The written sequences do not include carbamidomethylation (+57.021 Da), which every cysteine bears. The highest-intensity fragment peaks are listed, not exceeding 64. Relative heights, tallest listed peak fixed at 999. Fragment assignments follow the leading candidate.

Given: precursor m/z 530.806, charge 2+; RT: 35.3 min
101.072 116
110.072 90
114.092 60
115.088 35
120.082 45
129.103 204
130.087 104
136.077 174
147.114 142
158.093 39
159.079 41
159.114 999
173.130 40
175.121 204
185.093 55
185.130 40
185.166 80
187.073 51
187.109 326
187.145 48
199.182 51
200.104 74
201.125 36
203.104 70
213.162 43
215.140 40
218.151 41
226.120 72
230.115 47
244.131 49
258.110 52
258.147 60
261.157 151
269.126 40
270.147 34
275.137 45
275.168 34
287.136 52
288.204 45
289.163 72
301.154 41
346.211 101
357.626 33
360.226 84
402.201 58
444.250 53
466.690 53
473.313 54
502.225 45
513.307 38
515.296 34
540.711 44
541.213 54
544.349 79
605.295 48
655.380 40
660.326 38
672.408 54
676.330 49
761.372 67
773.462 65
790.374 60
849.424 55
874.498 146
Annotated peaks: 147.114 -> y1 +K, 261.157 -> y2 +N, 360.226 -> y3 +V, 473.313 -> y4 +L, 544.349 -> y5 +A, 672.408 -> y6 +Q, 773.462 -> y7 +T, 874.498 -> y8 +T, 187.109 -> b2 +SV, 129.103 -> y1-H2O, 130.087 -> y1-NH3, 244.131 -> y2-NH3, 655.380 -> y6-NH3, 270.147 -> b3-H2O, 159.114 -> a2, 173.130 -> int VT-CO, 185.093 -> int TT-H2O, 185.130 -> int AL, 185.166 -> int LV-CO, 200.104 -> int QA, 201.125 -> int VT, 203.104 -> int TT, 213.162 -> int LV, 230.115 -> int TQ, 301.154 -> int TQA, 402.201 -> int TTQA, 101.072 -> Imm-Q
Best hit: SVTTQALVNK (0.99)
Formula: C45H81N13O16
Monoisotopic mass: 1059.5924 Da
Share of listed intensity explained: 60%
Cleavages seen: 8 of 9
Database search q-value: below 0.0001
Taxon: Candida albicans

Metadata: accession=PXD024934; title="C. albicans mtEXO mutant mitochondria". The biological source of the sample is Candida albicans. Sample details: material: isolated mitochondria; extract: FASP trypsin digest. The protease here was trypsin. Note that the data were acquired on LTQ Orbitrap Elite with HCD fragmentation.